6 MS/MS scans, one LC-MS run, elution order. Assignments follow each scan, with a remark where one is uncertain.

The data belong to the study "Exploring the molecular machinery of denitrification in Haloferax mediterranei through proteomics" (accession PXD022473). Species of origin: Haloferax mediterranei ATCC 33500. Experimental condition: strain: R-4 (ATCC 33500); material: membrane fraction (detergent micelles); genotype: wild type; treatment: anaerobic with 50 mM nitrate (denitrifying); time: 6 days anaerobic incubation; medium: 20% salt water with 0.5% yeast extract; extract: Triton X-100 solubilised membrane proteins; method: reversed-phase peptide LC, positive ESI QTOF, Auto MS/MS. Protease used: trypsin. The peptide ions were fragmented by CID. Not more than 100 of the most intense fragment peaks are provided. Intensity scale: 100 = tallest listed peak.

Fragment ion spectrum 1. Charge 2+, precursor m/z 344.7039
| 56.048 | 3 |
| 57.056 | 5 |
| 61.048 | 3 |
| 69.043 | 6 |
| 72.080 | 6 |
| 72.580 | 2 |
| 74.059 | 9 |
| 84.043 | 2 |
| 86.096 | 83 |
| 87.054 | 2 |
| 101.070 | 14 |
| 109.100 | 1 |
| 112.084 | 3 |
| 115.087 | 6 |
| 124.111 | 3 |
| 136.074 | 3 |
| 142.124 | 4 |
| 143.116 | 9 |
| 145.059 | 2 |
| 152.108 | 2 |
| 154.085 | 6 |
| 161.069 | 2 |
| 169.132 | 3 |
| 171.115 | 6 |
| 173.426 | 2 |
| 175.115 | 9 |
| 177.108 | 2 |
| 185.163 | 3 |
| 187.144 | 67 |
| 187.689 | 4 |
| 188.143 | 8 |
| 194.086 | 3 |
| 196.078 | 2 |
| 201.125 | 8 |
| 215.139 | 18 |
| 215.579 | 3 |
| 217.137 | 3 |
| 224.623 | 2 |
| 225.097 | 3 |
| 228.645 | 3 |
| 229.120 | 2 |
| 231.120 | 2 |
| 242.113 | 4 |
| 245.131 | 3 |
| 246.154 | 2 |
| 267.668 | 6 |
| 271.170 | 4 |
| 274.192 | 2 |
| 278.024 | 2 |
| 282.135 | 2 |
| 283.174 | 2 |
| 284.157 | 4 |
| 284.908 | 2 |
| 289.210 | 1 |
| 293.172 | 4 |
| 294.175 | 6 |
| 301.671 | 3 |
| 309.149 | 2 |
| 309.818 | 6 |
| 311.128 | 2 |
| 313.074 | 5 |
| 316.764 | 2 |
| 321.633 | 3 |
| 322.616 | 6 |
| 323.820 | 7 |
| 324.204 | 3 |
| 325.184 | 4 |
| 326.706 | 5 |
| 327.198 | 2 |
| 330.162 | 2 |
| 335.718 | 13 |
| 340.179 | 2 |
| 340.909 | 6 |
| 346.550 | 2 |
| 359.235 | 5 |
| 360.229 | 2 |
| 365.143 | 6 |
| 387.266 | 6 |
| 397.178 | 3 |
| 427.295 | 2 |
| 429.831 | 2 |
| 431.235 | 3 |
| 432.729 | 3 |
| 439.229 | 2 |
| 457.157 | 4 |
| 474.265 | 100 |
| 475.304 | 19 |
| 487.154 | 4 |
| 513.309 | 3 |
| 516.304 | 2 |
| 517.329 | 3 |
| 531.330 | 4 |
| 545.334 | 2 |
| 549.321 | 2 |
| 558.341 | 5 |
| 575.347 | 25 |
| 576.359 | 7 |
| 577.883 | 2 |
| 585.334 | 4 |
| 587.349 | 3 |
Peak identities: -
What it could be: no confident match

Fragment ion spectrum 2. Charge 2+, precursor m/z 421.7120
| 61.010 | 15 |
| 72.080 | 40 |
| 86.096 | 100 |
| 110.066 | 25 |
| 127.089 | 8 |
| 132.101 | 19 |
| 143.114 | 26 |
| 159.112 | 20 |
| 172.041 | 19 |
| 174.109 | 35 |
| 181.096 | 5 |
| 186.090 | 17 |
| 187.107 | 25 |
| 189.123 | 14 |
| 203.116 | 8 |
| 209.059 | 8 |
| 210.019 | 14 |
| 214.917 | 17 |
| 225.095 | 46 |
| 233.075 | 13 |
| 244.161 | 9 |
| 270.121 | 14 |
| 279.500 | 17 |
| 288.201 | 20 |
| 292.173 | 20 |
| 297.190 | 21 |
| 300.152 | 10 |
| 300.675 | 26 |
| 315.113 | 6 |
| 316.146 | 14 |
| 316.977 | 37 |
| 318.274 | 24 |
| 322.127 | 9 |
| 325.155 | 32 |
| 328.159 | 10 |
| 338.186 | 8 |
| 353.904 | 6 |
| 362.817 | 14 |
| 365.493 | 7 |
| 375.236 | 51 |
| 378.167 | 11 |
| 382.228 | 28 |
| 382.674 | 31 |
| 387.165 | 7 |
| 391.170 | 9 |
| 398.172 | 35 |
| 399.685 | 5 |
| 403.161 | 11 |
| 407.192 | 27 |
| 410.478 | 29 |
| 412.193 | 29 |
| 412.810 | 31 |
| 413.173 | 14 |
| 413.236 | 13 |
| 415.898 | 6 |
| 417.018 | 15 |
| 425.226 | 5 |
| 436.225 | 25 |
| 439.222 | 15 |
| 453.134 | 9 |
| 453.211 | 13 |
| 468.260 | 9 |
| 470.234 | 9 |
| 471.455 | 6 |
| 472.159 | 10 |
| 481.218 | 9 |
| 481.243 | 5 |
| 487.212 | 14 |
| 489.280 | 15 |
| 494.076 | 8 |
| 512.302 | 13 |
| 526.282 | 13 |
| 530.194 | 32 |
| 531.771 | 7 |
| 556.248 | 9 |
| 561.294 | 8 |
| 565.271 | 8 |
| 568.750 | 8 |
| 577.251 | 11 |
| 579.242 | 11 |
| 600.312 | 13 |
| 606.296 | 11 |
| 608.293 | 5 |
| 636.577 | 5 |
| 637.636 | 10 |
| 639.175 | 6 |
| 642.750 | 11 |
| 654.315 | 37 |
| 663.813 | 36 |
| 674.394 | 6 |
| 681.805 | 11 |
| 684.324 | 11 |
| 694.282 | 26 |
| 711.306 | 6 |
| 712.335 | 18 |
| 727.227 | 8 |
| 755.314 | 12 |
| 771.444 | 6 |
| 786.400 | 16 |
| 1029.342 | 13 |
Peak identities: -
What it could be: no confident match

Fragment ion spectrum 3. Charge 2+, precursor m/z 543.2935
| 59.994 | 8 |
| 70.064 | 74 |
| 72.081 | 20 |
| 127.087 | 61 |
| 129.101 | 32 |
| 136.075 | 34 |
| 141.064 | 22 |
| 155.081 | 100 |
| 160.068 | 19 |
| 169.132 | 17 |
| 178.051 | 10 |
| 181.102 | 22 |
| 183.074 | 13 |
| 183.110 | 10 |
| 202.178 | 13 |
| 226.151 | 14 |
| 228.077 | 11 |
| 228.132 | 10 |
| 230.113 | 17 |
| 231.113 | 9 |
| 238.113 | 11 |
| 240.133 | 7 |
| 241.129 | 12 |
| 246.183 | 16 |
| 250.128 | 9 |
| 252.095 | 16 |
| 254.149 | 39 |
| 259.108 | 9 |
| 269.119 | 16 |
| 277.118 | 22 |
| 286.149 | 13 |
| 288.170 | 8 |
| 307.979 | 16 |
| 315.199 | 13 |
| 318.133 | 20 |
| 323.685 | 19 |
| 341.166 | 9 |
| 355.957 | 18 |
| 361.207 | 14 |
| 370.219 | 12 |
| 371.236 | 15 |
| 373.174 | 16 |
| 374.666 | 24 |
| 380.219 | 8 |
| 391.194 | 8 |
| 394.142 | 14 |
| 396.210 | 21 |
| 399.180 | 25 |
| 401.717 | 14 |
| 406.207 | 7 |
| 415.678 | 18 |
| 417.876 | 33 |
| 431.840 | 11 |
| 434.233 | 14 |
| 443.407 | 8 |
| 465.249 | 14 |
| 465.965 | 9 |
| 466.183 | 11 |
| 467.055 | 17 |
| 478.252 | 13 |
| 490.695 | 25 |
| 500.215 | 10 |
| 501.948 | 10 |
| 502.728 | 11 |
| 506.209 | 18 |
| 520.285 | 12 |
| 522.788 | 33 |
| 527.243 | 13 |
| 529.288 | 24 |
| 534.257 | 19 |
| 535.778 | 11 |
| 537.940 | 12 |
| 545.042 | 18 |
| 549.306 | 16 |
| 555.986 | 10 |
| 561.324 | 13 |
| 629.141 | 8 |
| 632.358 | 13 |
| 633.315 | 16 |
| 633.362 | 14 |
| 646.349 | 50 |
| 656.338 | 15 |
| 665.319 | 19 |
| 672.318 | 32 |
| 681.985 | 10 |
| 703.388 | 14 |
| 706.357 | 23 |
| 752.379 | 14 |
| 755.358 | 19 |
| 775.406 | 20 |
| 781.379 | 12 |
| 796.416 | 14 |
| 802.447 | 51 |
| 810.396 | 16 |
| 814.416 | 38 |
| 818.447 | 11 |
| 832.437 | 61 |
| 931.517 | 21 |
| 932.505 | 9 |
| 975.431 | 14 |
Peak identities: -
What it could be: unassigned

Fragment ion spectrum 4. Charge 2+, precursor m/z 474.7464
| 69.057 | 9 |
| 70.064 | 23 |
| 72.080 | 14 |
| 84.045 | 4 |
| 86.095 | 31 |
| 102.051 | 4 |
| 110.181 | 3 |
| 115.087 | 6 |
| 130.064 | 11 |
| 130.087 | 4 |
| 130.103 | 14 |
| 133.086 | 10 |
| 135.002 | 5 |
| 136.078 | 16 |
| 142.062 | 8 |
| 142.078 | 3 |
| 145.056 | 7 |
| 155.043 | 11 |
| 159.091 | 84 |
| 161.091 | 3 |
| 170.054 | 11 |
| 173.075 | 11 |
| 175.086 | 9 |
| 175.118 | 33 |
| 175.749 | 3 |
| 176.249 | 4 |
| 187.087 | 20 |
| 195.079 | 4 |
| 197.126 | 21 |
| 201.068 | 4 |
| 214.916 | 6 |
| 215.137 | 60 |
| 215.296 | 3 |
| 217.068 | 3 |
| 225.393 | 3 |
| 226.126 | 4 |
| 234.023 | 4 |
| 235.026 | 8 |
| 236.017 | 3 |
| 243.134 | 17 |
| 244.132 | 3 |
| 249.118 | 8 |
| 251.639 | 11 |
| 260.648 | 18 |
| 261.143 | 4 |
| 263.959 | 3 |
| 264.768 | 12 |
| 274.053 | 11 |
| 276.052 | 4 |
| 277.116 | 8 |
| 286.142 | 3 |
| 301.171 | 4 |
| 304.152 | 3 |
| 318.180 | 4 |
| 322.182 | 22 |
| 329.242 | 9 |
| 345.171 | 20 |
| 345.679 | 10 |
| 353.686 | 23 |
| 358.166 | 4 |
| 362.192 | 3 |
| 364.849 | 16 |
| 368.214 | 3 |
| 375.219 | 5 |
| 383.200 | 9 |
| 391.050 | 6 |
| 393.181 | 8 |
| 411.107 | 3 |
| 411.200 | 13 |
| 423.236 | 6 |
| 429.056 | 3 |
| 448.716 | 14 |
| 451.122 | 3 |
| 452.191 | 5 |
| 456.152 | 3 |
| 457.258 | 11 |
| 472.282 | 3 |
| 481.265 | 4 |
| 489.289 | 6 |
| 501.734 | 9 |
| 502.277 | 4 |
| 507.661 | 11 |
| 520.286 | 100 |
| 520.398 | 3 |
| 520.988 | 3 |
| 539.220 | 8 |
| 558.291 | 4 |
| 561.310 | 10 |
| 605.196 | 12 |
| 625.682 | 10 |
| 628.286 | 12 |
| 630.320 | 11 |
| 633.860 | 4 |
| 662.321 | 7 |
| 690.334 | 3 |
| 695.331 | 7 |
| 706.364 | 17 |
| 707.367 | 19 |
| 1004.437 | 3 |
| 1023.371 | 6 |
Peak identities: y4 = 520.29; immonium W = 159.09; a2 = 215.14; y1 = 175.12; immonium L/I = 86.10; y5²⁺ = 353.69; immonium P = 70.06; y2 = 322.18; y5-NH3²⁺ = 345.17; y4²⁺ = 260.65; b2 = 243.13; y5 = 706.36; b3-H2O = 411.20; y4-H2O²⁺ = 251.64; y3 = 423.24; y4-H2O = 502.28; immonium E-H2O = 84.05
What it could be:
1) EIWPTFR - favoured, 65%

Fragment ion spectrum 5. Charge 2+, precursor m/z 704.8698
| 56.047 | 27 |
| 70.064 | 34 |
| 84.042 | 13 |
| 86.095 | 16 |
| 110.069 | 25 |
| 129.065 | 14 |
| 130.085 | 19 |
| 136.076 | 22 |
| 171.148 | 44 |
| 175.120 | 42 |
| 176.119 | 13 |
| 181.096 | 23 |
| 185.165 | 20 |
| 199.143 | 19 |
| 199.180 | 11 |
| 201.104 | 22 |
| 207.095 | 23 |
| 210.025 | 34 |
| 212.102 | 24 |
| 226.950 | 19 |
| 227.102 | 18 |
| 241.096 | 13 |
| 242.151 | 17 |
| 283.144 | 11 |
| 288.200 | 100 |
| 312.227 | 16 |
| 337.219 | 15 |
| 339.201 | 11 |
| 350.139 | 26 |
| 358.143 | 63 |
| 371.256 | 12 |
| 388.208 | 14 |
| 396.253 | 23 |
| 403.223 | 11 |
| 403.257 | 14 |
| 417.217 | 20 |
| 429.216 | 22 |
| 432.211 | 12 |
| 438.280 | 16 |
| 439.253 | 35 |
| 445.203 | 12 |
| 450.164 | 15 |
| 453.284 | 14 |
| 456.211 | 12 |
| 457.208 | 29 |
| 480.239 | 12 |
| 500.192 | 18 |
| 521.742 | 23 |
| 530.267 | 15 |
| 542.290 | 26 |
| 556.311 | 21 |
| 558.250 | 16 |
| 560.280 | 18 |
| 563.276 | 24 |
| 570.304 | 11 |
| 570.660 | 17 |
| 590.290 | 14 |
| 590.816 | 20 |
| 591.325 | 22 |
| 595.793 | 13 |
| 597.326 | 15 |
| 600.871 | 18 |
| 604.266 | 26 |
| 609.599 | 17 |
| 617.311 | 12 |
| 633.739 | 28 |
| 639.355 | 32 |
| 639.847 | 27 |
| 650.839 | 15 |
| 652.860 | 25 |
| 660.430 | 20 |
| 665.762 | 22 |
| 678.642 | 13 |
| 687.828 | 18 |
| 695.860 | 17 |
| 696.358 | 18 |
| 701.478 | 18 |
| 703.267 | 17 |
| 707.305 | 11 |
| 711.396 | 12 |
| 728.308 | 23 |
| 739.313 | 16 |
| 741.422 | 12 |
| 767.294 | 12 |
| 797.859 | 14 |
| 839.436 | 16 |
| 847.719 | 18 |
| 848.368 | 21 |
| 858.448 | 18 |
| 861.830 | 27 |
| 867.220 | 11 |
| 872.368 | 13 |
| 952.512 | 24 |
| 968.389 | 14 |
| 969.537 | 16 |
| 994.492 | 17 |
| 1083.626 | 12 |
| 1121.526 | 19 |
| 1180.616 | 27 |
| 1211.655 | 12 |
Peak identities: -
What it could be: no peptide assigned

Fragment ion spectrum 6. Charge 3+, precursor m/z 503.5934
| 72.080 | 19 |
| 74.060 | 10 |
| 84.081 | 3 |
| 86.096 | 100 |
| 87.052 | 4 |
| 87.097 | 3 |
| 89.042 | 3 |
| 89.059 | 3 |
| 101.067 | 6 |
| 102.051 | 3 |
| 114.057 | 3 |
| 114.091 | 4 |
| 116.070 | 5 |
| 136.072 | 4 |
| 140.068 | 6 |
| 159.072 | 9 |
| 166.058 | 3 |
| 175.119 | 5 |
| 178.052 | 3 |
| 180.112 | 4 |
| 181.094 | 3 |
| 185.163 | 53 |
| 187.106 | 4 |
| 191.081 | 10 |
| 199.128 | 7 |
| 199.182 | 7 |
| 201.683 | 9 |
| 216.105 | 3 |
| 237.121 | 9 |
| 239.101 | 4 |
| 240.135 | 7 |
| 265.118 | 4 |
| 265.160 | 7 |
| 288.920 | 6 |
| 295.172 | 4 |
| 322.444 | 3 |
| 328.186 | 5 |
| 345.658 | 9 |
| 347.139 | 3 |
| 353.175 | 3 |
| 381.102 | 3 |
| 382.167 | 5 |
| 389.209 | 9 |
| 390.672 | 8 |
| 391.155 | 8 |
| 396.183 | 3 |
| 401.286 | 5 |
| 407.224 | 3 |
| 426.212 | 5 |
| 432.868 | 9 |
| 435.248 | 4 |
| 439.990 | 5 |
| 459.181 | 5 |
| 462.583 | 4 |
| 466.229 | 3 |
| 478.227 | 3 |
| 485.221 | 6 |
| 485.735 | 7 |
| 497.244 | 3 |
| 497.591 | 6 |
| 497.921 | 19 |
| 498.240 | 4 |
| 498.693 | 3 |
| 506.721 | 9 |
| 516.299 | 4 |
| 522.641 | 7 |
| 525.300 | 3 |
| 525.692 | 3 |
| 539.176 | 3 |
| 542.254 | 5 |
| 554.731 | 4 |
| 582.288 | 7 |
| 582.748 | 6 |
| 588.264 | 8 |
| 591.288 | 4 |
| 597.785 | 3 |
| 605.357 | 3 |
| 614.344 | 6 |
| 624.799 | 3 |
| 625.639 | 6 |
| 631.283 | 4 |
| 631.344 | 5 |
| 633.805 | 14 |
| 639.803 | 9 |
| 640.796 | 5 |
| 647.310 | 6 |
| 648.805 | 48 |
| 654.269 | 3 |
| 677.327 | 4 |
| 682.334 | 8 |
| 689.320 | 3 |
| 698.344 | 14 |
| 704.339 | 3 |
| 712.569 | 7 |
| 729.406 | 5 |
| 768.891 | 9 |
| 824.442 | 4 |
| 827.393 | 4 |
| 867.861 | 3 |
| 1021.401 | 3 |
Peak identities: -
What it could be: not identified